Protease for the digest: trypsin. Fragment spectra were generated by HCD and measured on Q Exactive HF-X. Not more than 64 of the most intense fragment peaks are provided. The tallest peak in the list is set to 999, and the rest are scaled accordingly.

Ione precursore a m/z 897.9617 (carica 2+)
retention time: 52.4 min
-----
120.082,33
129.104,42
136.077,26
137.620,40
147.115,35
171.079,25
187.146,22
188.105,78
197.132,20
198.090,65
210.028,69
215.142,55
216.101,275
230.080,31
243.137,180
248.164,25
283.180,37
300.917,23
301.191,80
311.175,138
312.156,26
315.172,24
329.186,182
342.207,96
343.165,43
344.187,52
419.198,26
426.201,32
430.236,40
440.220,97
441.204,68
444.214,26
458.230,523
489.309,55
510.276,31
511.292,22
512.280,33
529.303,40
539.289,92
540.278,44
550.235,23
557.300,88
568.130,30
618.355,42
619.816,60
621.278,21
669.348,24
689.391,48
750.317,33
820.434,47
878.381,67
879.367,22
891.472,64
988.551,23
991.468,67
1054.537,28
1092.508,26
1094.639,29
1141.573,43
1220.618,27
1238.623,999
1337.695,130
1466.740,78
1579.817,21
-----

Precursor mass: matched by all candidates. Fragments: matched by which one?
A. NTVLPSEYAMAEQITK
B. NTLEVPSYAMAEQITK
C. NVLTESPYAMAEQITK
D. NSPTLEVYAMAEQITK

Option B. Number of matched b and y ions: 11 for A, 19 for B, 11 for C and 8 for D.

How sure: high, 99%
Labelled peaks: 129.104 -> y1-H2O | 136.077 -> immonium Y | 147.115 -> y1 | 187.146 -> int. TL-CO | 188.105 -> a2 | 197.132 -> int. VP | 198.090 -> b2-H2O | 215.142 -> int. TL | 216.101 -> b2 | 243.137 -> int. LE | 248.164 -> y2 | 301.191 -> a3 | 311.175 -> b3-H2O | 312.156 -> b3-NH3 | 329.186 -> b3 | 342.207 -> int. LEV | 344.187 -> int. TLE | 419.198 -> int. PSYA | 430.236 -> a4 | 440.220 -> b4-H2O | 441.204 -> b4-NH3 | 458.230 -> b4 | 489.309 -> y4 | 529.303 -> a5 | 539.289 -> b5-H2O | 540.278 -> b5-NH3 | 557.300 -> b5 | 618.355 -> y5 | 619.816 -> y11++ | 621.278 -> int. PSYAMA | 669.348 -> y12++ | 689.391 -> y6 | 820.434 -> y7 | 891.472 -> y8 | 1054.537 -> y9 | 1141.573 -> y10 | 1220.618 -> y11-H2O | 1238.623 -> y11 | 1337.695 -> y12 | 1466.740 -> y13 | 1579.817 -> y14